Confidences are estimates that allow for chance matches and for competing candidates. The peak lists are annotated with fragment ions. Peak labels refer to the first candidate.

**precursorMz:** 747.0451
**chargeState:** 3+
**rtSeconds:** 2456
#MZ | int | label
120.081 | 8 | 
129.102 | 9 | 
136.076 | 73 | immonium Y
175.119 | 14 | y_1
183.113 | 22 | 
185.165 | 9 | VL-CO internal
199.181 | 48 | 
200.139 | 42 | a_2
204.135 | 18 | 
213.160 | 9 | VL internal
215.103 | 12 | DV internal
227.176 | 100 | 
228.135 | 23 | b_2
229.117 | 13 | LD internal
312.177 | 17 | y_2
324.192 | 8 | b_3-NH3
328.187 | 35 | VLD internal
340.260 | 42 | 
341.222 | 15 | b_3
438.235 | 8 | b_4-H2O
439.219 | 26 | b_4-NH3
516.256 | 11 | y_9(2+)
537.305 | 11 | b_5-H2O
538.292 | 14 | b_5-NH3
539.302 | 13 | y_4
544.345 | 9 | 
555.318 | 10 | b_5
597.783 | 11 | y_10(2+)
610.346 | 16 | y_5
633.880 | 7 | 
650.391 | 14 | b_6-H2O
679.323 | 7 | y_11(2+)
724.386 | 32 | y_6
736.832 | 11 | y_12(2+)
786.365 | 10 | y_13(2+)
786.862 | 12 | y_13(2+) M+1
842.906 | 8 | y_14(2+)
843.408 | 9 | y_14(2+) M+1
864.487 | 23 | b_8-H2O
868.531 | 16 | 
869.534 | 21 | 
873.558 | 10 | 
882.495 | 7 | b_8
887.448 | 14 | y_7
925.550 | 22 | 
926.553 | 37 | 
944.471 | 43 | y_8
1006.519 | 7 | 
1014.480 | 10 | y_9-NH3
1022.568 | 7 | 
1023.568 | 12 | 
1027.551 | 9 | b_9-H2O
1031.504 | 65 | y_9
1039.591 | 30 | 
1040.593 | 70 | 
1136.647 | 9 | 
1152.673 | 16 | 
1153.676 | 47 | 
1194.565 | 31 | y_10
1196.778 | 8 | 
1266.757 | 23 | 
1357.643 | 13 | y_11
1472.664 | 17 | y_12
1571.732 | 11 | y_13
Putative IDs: {"QVLDVIVDYYSGYNANIHR": 0.99}
Modifications: none
Matched intensity: 55%
Bond coverage: 15 of 18
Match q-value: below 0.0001
From protein: Cysteine desulfurase (Celly_1516, F0R9K8)
Residues: 41-59
Measured neutral mass: 2238.113 Da
Order taken from the database: Q1-V2, D4-V5, N16-I17
Further peaks fit a co-eluting peptide: ILIINGPNLNLLGK, charge 2, m/z 746.47; its peaks: y_2 204.135, b_2 227.176, b_3 340.260, y_5 544.345, y_8 868.531, y_9 925.550, y_10 1039.591, y_11 1152.673

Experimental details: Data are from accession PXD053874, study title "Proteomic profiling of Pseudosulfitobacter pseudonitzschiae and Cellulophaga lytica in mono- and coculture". Species listed for the study: Cellulophaga lytica and Pseudosulfitobacter pseudonitzschiae. Sample details: material: cells from agar colonies; medium: RMAR agar (1.2% agar). The proteins had been digested by trypsin. Measured on Orbitrap Exploris 480 (HCD).